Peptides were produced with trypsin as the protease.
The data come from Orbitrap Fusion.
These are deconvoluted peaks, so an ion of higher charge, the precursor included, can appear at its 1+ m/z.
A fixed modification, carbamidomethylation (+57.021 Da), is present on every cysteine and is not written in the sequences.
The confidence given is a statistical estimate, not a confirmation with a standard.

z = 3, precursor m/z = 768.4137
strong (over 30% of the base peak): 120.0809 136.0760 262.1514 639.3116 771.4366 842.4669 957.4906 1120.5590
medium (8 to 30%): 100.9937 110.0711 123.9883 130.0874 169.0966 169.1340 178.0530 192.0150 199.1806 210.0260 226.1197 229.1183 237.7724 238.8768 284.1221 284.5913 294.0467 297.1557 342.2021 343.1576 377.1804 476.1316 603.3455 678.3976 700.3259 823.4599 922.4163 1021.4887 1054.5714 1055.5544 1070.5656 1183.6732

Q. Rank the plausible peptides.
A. VGGEPAQPGEVVLLDAPALLDSR 0.99

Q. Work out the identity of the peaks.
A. {"262.1514": "y2", "377.1804": "y3", "603.3455": "y5", "771.4366": "y7", "842.4669": "y8", "957.4906": "y9", "1070.5656": "y10", "1183.6732": "y11", "343.1576": "b4", "639.3116": "b7", "922.4163": "b10", "1021.4887": "b11", "1120.5590": "b12", "169.0966": "internal PA", "226.1197": "internal QP", "229.1183": "internal EV", "284.1221": "internal GEP", "297.1557": "internal PAQ", "342.2021": "internal LLD"}

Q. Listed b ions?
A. b4, b7, b10, b11 and b12.

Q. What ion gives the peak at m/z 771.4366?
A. The peak at m/z 771.4366 is assigned to y7, which represents the last 7 residues (PALLDSR), charge 1+.

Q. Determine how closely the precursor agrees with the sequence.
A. The deviation from the calculated m/z of 768.4129 is +1.0 ppm.